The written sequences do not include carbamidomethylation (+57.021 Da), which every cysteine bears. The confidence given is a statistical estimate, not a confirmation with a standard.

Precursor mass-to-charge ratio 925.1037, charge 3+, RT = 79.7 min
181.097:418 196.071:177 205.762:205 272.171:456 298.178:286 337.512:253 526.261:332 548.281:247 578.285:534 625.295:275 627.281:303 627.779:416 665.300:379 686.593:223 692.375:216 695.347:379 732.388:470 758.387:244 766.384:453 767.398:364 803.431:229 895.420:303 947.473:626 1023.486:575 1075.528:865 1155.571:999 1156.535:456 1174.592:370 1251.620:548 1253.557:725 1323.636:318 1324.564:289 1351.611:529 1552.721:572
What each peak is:
  548.281 y5
  625.295 b6
  695.347 y6
  766.384 y7
  895.420 y8
  1023.486 y9
  1323.636 b13
  1351.611 y13
ID: STPTHTPQDSLTGVGGDVQEAFAQSSR
Confidence in the match: 0.90
Also possible: none found
Modifications: none
Elemental formula: C115H181N35O45
Mass error: -2.1 ppm
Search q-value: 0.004
Protein: Dystrobrevin alpha (DTNA, Q9Y4J8)
Position in protein: 584-610
Organism: Homo sapiens
Observed mass: 2772.289 Da
Cleavage: one end was not made by the enzyme
Order not fixed by the main ion series: S1-T6, P7-G13, G15-V18, A23-R27

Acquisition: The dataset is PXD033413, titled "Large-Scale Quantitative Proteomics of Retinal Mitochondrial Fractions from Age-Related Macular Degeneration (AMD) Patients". This one is from Homo sapiens. Digested with trypsin. Source instrument: Orbitrap Fusion Lumos.